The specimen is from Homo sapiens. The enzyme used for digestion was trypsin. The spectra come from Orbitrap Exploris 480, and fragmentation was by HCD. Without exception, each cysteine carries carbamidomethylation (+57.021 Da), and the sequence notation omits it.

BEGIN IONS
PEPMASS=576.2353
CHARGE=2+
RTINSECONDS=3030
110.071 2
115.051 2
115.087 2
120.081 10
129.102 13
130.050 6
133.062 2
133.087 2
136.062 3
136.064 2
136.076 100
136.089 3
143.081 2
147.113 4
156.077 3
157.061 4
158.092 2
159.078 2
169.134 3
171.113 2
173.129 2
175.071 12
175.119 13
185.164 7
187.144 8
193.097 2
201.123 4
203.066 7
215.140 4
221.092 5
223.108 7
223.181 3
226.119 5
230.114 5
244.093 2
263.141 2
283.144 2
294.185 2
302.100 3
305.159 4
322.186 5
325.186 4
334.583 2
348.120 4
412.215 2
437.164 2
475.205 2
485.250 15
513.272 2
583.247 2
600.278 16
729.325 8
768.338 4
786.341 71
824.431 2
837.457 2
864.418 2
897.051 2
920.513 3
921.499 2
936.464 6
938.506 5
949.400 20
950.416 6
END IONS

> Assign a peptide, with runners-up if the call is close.
DSYGEDYFR
Posterior probability: 99%

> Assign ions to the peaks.
136.076 = Imm-Y | 786.341 = y6 | 949.400 = y7 | 600.278 = y4 | 485.250 = y3 | 175.119 = y1 | 175.071 = a2 | 120.081 = Imm-F | 729.325 = y5 | 203.066 = b2 | 322.186 = y2 | 221.092 = int YG | 348.120 = b3-H2O | 305.159 = y2-NH3 | 302.100 = int GED | 583.247 = y4-NH3 | 475.205 = y7++ | 437.164 = int SYGE | 158.092 = y1-NH3 | 193.097 = int YG-CO

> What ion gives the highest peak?
The ion at m/z 136.076 is Imm-Y, corresponding to the immonium ion of tyrosine.